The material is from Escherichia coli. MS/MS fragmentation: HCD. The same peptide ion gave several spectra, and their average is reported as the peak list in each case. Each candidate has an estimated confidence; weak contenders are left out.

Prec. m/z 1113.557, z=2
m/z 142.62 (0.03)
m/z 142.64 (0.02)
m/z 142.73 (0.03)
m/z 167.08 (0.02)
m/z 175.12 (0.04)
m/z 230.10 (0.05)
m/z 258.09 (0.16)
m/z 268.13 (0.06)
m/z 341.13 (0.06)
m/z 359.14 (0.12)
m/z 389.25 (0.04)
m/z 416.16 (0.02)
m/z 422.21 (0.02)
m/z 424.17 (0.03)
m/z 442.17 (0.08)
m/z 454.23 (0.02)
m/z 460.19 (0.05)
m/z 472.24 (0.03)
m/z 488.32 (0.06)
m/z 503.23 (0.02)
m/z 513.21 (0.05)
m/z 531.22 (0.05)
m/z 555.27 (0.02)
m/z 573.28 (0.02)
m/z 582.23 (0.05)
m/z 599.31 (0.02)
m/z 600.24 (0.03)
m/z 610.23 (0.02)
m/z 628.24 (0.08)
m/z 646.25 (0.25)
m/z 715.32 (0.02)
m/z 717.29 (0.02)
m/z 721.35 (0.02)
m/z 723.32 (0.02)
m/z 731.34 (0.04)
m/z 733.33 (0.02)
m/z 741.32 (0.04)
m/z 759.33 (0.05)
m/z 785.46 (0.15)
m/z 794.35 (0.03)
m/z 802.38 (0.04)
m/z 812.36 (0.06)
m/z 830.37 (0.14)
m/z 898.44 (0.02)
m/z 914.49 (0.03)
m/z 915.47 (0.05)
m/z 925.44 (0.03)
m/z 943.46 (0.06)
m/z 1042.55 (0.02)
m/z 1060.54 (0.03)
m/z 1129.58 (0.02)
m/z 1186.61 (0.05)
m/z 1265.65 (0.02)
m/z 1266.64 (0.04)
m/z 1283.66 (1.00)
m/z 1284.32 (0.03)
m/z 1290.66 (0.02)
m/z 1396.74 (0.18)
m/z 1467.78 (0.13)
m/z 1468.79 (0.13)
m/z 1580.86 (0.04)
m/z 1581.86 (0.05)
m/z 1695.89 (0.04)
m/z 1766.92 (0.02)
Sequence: PC[Carbamidomethyl]TTADLALPGSQEPAEVTLR
Estimated confidence: high
Competing matches: -
PTMs: carbamidomethylation on C2 | Molecular formula: C94H156N26O34S | Theoretical neutral mass: 2225.0998 Da | Intensity explained: 85% | Species: Escherichia coli | Residues whose order the peaks leave open: P1-C2, P15-E17, T19-L20
Fragment matches: 1283.66 y_12+, 646.25 b_6+, 1396.74 y_13+, 258.09 b_2+, 785.46 y_7+, 830.37 b_8+, 1468.79 y_14+ M+1, 1467.78 y_14+, 359.14 b_3+, 628.24 b_6-H2O+, 442.17 b_4-H2O+, 812.36 b_8-H2O+, 943.46 b_9+, 341.13 b_3-H2O+, 488.32 y_4+, 759.33 b_7+, 1186.61 y_11+, 460.19 b_4+, 1581.86 y_15+ M+1, 513.21 b_5-H2O+, 915.47 a_9+, 230.10 a_2+, 531.22 b_5+, 802.38 a_8+, 1266.64 y_12-NH3+, 175.12 y_1+, 741.32 b_7-H2O+, 731.34 a_7+, 1580.86 y_15+, 389.25 y_3+, 1695.89 y_16+, 914.49 y_8+, 925.44 b_9-H2O+, 1042.55 y_9+, 1265.65 y_12-H2O+, 1129.58 y_10+, 503.23 a_5+, 1766.92 y_17+